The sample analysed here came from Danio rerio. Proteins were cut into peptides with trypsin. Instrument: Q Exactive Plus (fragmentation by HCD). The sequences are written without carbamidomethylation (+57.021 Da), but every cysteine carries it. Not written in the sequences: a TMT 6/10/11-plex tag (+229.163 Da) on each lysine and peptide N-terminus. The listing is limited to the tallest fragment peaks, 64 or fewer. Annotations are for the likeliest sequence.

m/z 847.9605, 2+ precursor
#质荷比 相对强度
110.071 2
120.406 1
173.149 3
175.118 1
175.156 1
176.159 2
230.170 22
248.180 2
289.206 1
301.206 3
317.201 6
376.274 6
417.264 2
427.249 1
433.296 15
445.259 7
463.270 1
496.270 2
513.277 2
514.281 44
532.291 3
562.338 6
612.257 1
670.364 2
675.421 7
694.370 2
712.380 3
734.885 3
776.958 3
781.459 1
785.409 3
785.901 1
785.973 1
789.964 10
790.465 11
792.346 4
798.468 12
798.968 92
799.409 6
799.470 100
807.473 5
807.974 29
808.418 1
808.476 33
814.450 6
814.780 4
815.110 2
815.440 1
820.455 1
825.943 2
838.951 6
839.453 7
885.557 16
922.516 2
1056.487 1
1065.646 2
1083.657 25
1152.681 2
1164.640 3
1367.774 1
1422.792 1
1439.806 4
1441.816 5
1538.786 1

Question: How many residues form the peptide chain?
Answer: The peptide has 11 residues.

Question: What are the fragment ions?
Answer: 376.27 (y1), 433.30 (y2), 562.34 (y3), 675.42 (y4), 885.56 (y6), 1083.66 (y8), 317.20 (b1), 445.26 (b2), 612.26 (b3), 1065.65 (y8-H2O), 1152.68 (y9-H3PO4), 427.25 (b2-H2O), 514.28 (b3-H3PO4), 712.38 (b5-H3PO4), 792.35 (b5-H2O), 922.52 (b7-H3PO4), 1164.64 (b9-H3PO4), 289.21 (a1), 417.26 (a2), 798.97 (parent-H3PO4++), 838.95 (parent-H2O++), 230.17 (cleaved tag), 799.47 (parent-H3PO4++ M+1), 839.45 (parent-H2O++ M+1)

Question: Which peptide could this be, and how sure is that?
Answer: SQS[Phospho]PTPILEGK (confidence 0.99)

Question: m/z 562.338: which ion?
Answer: The ion y3 accounts for m/z 562.338: the last 3 residues (EGK), charge 1+.

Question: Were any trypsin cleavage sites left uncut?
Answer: Missed sites: 0.

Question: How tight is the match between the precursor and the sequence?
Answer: +0.4 ppm, based on a calculated m/z of 847.9602.

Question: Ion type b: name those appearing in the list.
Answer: b1, b2 and b3.